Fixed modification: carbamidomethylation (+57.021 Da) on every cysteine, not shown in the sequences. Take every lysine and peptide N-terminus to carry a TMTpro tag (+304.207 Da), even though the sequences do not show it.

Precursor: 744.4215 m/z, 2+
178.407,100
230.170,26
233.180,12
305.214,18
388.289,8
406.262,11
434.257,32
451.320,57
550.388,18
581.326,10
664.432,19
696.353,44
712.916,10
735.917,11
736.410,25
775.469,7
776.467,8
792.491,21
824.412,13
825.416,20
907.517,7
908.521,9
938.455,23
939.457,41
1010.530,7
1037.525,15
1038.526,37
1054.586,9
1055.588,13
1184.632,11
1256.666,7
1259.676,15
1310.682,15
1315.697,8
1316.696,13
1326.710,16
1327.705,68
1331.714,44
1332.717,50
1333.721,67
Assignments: 305.214 = whole tag | 406.262 = a1 | 434.257 = b1 | 451.320 = y1 | 550.388 = y2 | 581.326 = b2 | 664.432 = y3 | 696.353 = b3 | 775.469 = y4-NH3 | 792.491 = y4 | 824.412 = b4 | 907.517 = y5 | 938.455 = b5 | 1037.525 = b6 | 1054.586 = y6
Sequences that fit:
#1 EFDQNVK	almost certain
Modified residues: only the fixed ones
Precursor error: +0.5 ppm
Share of listed intensity explained: 32%
From protein: Cysteine and histidine-rich domain-containing protein 1 (CHORDC1, Q9UHD1)
Protein positions: 275-281
Taxon: Homo sapiens
Neutral mass: 1486.828 Da
Order taken from the database: none

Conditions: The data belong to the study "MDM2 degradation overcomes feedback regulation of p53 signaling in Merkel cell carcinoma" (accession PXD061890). The sample is from Homo sapiens. The peptides result from digestion with trypsin. The instrument was Orbitrap Fusion Lumos, and the fragmentation method was HCD.